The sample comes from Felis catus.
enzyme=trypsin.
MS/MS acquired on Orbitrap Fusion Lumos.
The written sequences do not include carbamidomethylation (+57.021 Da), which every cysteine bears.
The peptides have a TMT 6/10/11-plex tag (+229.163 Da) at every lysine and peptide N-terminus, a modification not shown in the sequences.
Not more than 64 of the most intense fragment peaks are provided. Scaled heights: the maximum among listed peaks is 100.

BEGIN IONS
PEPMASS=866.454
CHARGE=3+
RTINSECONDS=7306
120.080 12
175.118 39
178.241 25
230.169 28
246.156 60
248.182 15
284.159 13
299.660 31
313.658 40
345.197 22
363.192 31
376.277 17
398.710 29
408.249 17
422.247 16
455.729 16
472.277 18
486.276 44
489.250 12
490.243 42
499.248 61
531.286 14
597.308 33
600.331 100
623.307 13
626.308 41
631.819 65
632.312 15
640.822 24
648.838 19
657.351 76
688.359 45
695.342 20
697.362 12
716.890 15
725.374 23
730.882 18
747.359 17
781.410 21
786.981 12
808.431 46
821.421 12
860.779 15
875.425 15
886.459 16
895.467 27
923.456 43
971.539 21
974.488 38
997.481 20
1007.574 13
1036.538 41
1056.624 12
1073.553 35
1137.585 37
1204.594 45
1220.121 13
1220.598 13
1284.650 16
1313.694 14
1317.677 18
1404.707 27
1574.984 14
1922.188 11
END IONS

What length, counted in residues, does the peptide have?
The peptide is 20 residues long.

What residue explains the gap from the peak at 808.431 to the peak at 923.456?
Gap 115.025: aspartate (D), residue mass 115.027.

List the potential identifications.
RLSQEQIDNFTLDINTAYAR - almost certain

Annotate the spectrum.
{"120.08": "imm F", "175.12": "y1", "230.17": "tag ion", "246.16": "y2", "422.25": "b5²⁺", "486.28": "b6²⁺", "499.25": "internal QEQI", "600.33": "b8²⁺", "648.84": "b9-NH3²⁺", "657.35": "b9²⁺", "695.34": "y6", "730.88": "b10²⁺", "781.41": "b11²⁺", "808.43": "y7", "860.78": "precursor-NH3³⁺", "886.46": "b13-H2O²⁺", "895.47": "b13²⁺", "923.46": "y8", "971.54": "b6", "997.48": "y17-H2O²⁺", "1036.54": "y9", "1137.59": "y10", "1284.65": "y11", "1313.69": "b9"}

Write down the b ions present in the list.
b5, b6, b8, b9, b10, b11 and b13.

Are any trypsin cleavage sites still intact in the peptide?
The count is 1, after R1.

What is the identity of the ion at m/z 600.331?
The signal at m/z 600.331 is annotated b8²⁺: the first 8 residues (RLSQEQID), charge 2+.